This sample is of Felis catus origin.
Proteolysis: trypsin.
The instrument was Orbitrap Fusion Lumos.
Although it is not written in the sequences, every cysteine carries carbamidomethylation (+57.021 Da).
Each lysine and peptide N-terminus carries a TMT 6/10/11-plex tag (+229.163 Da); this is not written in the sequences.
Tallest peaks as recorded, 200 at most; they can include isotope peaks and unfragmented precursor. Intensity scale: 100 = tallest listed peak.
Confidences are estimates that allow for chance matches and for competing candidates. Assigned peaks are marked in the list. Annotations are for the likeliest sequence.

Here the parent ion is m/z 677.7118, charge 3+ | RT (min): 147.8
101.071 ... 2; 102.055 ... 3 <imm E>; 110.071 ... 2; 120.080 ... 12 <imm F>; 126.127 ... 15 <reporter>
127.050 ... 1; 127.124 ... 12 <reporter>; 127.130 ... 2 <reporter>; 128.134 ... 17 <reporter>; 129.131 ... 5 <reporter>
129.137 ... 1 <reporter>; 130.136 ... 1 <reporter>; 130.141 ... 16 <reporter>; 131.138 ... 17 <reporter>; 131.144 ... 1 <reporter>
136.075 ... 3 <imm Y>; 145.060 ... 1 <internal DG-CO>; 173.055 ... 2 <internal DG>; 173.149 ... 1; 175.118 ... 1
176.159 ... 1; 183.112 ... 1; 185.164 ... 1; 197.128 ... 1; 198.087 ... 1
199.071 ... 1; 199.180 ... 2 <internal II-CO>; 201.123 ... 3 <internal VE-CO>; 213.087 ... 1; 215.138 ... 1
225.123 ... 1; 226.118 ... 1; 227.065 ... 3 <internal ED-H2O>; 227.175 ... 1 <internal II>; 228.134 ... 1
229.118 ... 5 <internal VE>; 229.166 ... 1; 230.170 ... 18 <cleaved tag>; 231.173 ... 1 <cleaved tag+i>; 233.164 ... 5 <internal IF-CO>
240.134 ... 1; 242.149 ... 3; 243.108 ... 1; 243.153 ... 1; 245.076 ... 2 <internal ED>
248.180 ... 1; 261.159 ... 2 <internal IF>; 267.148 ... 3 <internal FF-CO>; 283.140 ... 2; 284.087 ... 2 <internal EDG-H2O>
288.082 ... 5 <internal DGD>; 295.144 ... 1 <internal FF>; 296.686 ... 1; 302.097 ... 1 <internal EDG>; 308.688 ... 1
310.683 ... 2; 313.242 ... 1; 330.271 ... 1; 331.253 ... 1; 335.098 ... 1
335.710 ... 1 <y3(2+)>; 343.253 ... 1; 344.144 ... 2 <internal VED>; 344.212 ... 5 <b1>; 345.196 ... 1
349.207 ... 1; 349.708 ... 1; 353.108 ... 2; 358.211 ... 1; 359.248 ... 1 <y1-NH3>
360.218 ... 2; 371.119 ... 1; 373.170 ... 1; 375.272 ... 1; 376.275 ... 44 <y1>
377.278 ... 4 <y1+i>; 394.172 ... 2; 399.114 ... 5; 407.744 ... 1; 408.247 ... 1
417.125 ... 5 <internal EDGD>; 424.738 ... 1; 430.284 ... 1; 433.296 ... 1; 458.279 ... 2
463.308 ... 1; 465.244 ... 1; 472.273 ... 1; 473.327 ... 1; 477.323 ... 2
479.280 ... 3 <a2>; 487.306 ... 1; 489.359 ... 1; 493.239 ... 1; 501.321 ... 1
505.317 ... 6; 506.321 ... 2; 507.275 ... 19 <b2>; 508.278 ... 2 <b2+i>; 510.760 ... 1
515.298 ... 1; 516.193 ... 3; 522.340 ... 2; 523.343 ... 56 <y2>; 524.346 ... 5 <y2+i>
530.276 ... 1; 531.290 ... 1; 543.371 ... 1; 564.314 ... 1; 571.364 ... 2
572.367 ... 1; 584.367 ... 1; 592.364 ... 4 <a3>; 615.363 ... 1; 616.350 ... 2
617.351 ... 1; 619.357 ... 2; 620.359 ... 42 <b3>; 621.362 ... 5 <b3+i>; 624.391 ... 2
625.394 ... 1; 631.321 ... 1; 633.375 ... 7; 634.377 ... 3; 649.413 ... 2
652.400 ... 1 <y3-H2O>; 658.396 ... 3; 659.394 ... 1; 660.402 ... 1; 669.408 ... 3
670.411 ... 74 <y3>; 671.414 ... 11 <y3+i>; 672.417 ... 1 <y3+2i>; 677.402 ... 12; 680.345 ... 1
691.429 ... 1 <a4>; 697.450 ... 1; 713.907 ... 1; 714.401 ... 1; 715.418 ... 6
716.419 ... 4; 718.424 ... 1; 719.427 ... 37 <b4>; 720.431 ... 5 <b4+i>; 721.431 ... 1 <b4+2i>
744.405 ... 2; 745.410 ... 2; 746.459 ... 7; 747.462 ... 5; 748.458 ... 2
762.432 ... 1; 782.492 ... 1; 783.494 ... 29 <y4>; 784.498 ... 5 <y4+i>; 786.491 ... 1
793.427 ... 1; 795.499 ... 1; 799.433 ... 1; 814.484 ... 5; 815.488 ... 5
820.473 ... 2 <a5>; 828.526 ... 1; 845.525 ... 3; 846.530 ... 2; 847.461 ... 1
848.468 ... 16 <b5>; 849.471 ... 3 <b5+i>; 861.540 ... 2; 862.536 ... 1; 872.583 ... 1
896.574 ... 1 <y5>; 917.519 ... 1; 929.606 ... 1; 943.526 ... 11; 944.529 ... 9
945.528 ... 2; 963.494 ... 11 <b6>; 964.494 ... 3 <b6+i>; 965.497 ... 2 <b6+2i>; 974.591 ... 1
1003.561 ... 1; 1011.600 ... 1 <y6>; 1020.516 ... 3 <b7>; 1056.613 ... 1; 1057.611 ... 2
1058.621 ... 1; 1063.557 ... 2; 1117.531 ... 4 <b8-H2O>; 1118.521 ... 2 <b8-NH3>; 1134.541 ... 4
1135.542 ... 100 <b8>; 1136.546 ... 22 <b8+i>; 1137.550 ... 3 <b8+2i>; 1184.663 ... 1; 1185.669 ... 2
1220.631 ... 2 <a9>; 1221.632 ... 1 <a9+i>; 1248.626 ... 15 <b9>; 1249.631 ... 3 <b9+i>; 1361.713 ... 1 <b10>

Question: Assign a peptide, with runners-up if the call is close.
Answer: NYIVEDGDIIFFK (99%)

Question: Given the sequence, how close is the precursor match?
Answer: A theoretical m/z of 677.7116 puts the error at +0.3 ppm.

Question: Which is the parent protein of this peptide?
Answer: Obg-like ATPase 1 (OLA1, A0ABI7ZCH6), residues 374 to 386.